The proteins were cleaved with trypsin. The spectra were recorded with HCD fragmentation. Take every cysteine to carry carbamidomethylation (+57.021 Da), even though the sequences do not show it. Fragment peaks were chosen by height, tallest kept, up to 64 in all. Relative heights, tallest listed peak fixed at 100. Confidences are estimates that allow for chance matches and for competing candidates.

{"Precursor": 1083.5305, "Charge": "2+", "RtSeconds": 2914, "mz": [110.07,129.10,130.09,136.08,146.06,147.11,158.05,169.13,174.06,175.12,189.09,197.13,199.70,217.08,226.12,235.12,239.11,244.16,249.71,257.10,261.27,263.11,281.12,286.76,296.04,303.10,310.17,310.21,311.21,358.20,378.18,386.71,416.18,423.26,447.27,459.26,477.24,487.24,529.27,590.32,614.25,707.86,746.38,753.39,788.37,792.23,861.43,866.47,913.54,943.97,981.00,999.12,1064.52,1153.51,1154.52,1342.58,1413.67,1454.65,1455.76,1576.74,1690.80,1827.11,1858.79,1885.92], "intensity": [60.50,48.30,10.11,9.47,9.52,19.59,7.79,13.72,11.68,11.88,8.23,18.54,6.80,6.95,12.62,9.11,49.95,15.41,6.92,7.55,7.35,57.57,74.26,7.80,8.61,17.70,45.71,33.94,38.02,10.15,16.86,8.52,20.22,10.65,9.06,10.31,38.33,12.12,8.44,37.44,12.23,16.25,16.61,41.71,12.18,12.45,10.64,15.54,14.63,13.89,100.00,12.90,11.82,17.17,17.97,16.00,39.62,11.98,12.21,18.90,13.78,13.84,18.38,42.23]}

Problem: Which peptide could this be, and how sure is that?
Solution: [Acetyl]-THPVLYLFYEDMKENPK [99%]

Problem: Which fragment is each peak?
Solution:
Imm-H: 110.07
y1-H2O: 129.10
y1-NH3: 130.09
Imm-Y: 136.08
y1: 147.11
PV-CO internal: 169.13
PV internal: 197.13
HP internal: 235.12
y2: 244.16
b2-H2O: 263.11
b2: 281.12
PVL internal: 310.21
y3: 358.20
b3: 378.18
HPVL internal: 447.27
b4: 477.24
y4: 487.24
b5: 590.32
y6: 746.38
b6: 753.39
y7: 861.43
b7: 866.47
y9: 1153.51
y9 iso1: 1154.52
y11: 1413.67
y12: 1576.74
y15: 1885.92

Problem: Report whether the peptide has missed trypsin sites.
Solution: It contains 1, located after K13.

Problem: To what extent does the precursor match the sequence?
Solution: Theoretical m/z 1083.5324; mass error -1.8 ppm.

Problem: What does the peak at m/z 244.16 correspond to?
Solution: The ion at m/z 244.16 is y2, corresponding to the last 2 residues (PK), charge 1+.